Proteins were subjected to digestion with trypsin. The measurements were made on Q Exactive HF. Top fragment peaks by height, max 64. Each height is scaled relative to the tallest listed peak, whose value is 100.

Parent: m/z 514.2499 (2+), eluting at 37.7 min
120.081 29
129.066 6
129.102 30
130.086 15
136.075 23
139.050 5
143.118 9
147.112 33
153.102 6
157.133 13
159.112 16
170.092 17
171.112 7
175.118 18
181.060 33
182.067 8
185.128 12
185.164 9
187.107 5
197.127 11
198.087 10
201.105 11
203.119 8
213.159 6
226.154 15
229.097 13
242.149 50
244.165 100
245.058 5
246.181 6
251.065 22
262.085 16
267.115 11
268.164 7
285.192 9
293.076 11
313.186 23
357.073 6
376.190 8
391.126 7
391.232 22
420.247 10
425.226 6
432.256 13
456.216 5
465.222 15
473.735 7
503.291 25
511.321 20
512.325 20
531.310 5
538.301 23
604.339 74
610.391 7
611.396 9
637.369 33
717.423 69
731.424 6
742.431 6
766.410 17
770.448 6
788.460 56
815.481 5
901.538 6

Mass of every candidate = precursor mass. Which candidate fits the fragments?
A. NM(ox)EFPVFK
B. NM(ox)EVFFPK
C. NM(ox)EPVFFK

Candidate B, NM(ox)EVFFPK. Matched b and y ions by option: 5 for A, 8 for B and 5 for C.

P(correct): 0.99
Peak identities: 244.165 y2 | 147.112 y1 | 637.369 y5 | 129.102 y1-H2O | 120.081 Imm-F | 538.301 y4 | 391.232 y3 | 766.410 y6 | 262.085 b2 | 226.154 y2-H2O | 130.086 y1-NH3 | 198.087 b2-CH4SO | 391.126 b3 | 245.058 b2-NH3